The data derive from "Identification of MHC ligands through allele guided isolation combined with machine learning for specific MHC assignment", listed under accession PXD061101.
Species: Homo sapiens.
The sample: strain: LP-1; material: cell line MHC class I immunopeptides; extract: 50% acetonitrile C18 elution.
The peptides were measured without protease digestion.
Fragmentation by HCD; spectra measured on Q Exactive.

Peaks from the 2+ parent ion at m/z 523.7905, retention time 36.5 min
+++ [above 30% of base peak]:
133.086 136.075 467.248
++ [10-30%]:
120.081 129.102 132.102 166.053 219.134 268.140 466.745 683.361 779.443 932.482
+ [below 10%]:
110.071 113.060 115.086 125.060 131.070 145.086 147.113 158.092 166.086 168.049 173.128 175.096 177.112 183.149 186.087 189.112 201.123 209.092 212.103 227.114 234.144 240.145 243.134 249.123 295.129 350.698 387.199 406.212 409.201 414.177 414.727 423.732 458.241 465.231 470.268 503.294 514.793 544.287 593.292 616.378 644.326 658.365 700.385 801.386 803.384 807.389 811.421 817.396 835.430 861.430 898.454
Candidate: (pyro)-QRYLRQSL - almost certain
Modified residues: cyclisation to pyroglutamate on the N-terminus; Monoisotopic mass: 1045.5669 Da; Precursor mass error: -0.4 ppm; Explained intensity: 29%; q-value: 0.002; Source protein: Exportin-6 (XPO6, Q96QU8); Location: 487-494; Protein's organism: Homo sapiens; Stretches of unproven order: Q1-R2
Ions assigned:
y1 132.10
imm. Y 136.08
y2-H2O 201.12
y2 219.13
a2 240.15
b2 268.14
b5^2 350.70
b6-NH3^2 406.21
b3-NH3 414.18
b6^2 414.73
b7^2 458.24
y4 503.29
b4 544.29
y5 616.38
b5-NH3 683.36
b5 700.39
y6 779.44
b6-NH3 811.42
b7-NH3 898.45